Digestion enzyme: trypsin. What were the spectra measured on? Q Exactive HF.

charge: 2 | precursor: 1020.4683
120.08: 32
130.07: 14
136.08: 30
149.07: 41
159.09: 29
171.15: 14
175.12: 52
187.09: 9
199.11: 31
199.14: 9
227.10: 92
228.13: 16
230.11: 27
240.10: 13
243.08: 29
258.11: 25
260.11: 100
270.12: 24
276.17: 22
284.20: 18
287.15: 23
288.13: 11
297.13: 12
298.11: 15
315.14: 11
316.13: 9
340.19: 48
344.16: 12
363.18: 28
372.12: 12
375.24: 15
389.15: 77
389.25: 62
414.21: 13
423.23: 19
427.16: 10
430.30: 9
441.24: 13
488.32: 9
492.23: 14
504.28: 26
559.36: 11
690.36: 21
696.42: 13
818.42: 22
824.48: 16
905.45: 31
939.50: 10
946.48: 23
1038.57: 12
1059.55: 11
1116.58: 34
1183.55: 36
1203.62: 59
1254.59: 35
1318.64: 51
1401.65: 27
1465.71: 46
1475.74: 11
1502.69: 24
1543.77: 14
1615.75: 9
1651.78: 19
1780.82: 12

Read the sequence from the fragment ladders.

With a charge of 2+, the precursor at m/z 1020.4683 amounts to 2038.922 Da as a neutral molecule.

The y series goes from the C-terminus, and its starting value is water plus a proton (19.018):
y1 175.12: +156.10 = R
y2 276.17: +101.05 = T
y3 389.25: +113.08 = L/I
y4 504.28: +115.03 = D
y5 690.36: +186.08 = W
y6 818.42: +128.06 = Q
y7 946.48: +128.06 = Q
y8 1059.55: +113.07 = L/I
y9 1116.58: +57.03 = G
y10 1203.62: +87.04 = S
y11 1318.64: +115.02 = D
y12 1465.71: +147.07 = F
y13 1651.78: +186.07 = W
y14 1780.82: +129.04 = E
From the final y ion to the whole peptide (MH+): 259.11 = a gap (could be C(+57.02) + V, or M + Q, in either order)

b series | from N-terminus | start H+ (1.007):
b2 260.11: +259.10 = a gap (could be C(+57.02) + V, or M + Q, in either order)
b3 389.15: +129.04 = E

Sequence with mass gaps: <259.10>EWFDSGLQQWDLTR. I and L are not distinguished.

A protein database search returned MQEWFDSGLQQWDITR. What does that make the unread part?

The gap of 259.10 is MQ, calculated 259.099.
Calculated mass 2038.921 Da; observed 2038.922 Da.

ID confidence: very high
Assignments:
mz,ion
120.08,imm. F
159.09,imm. W
175.12,y1
230.11,internal QE-CO
240.10,internal QE-H2O
243.08,b2-NH3
258.11,internal QE
260.11,b2
276.17,y2
287.15,internal QW-CO
288.13,internal EW-CO
315.14,internal QW
316.13,internal EW
372.12,b3-NH3
389.15,b3
389.25,y3
504.28,y4
690.36,y5
818.42,y6
946.48,y7
1059.55,y8
1116.58,y9
1203.62,y10
1318.64,y11
1465.71,y12
1651.78,y13
1780.82,y14
Likely also present: VVPELTFAYDNSLVEGMR [z=2] - b2 199.14, y3 363.18, y4 492.23, y8 905.45, y10 1183.55, y11 1254.59, y12 1401.65, y13 1502.69